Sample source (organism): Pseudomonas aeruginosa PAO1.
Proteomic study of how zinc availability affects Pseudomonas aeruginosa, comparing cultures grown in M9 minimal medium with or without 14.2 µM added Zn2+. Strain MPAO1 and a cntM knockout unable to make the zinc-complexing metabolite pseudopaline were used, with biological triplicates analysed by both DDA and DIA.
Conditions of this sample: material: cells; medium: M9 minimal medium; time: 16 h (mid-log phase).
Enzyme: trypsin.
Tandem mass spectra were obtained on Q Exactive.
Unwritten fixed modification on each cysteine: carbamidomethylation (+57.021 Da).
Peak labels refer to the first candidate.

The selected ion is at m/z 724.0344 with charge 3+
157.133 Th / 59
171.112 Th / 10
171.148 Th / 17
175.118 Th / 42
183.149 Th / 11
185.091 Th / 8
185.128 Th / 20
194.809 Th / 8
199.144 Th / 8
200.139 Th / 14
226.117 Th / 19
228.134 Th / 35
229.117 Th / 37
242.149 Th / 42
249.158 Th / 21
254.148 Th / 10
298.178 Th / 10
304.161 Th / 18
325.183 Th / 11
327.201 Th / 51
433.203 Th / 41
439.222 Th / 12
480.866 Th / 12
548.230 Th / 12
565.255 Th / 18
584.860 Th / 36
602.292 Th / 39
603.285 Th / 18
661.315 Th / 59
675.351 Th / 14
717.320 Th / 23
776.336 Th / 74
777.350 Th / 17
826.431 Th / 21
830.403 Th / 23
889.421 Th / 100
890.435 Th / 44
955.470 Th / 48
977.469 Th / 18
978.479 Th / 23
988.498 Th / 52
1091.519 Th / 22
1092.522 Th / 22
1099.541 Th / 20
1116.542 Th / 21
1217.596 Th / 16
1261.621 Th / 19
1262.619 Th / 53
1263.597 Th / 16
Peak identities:
m/z 175.118: y1
m/z 304.161: y2
m/z 433.203: y3
m/z 548.230: y4
m/z 661.315: y5
m/z 776.336: y6
m/z 889.421: y7
m/z 988.498: y8
m/z 1116.542: y9
m/z 199.144: b2
m/z 327.201: b3
m/z 826.431: b8
m/z 955.470: b9
m/z 1099.541: y9-NH3
m/z 977.469: y17-H2O(2+)
m/z 171.148: a2
m/z 200.139: int(VQ-CO)
m/z 228.134: int(VQ)
m/z 229.117: int(EV)
Best match: VVQVGDEVEVQVLDIDEER (0.99)
Modifications: none; Calculated monoisotopic mass: 2169.0801 Da; Precursor error: +0.6 ppm; Share of listed intensity explained: 51%; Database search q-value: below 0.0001; From protein: Small ribosomal subunit protein bS1 (rpsA, Q9HZ71); Organism: Pseudomonas aeruginosa; Measured neutral mass: 2169.081 Da
Probably mixed in: AIGLNFIDTYYR (2+), giving b2 185.128, b3 242.149, y4 602.292, y5 717.320, y6 830.403, y8 1091.519, y10 1261.621